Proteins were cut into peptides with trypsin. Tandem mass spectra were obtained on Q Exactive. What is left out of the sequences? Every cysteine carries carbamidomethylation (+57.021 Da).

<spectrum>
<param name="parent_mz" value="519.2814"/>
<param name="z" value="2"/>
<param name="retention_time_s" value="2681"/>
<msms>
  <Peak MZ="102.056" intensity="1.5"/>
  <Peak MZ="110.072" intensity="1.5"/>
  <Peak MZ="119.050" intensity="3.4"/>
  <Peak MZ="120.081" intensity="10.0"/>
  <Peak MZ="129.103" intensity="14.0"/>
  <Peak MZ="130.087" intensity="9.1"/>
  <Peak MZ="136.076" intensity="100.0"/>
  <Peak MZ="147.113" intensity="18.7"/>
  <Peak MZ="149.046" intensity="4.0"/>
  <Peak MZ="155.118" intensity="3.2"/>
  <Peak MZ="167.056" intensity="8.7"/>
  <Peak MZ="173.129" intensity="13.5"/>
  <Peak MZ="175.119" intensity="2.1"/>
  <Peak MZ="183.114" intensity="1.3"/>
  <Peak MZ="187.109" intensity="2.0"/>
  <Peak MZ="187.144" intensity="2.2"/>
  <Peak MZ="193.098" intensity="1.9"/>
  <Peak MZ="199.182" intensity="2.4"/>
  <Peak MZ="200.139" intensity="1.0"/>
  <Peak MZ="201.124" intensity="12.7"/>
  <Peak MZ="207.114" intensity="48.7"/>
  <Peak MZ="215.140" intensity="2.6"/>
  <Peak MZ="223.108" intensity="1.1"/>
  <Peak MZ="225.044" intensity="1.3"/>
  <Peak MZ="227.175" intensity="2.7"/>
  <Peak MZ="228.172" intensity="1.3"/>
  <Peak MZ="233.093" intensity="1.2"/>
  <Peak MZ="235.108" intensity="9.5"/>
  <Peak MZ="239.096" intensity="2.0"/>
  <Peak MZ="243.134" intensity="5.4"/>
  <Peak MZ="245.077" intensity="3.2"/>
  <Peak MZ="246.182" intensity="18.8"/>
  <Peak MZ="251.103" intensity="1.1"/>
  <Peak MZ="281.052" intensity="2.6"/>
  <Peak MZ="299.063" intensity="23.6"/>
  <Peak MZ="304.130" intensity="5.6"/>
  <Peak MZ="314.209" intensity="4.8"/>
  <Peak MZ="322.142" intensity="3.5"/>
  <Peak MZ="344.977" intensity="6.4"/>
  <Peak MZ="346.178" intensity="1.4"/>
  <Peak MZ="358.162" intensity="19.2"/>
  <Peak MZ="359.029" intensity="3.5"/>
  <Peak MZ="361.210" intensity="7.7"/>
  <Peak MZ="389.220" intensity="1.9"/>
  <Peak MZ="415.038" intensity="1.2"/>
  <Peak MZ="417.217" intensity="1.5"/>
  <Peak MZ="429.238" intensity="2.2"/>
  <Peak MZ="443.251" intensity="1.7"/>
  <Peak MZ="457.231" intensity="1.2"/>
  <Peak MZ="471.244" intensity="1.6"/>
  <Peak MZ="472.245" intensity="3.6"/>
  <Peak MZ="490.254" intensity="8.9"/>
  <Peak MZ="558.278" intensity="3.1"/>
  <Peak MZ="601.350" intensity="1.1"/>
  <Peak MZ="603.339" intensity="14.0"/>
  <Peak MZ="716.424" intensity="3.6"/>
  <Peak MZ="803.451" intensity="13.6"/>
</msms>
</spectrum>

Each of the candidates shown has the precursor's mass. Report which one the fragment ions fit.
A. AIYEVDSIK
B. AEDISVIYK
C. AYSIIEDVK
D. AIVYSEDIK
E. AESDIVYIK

C, i.e. AYSIIEDVK. b and y ions matched to peaks: 1 for A, 1 for B, 9 for C, 1 for D and 1 for E.

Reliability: 99%
Ion assignments: 102.056 immonium E, 129.103 y1-H2O+, 130.087 y1-NH3+, 136.076 immonium Y, 147.113 y1+, 173.129 internal SI-CO, 183.114 internal SI-H2O, 199.182 internal II-CO, 201.124 internal SI, 207.114 a2+, 215.140 internal IE-CO, 223.108 internal YS-CO, 227.175 internal II, 228.172 y2-H2O+, 233.093 internal YS-H2O, 235.108 b2+, 243.134 internal IE, 245.077 internal ED, 246.182 y2+, 251.103 internal YS, 304.130 b3-H2O+, 314.209 internal SII, 322.142 b3+, 358.162 internal IED, 361.210 y3+, 417.217 b4-H2O+, 443.251 internal SIIE, 457.231 internal IEDV, 471.244 internal IIED, 472.245 y4-H2O+, 490.254 y4+, 603.339 y5+, 716.424 y6+, 803.451 y7+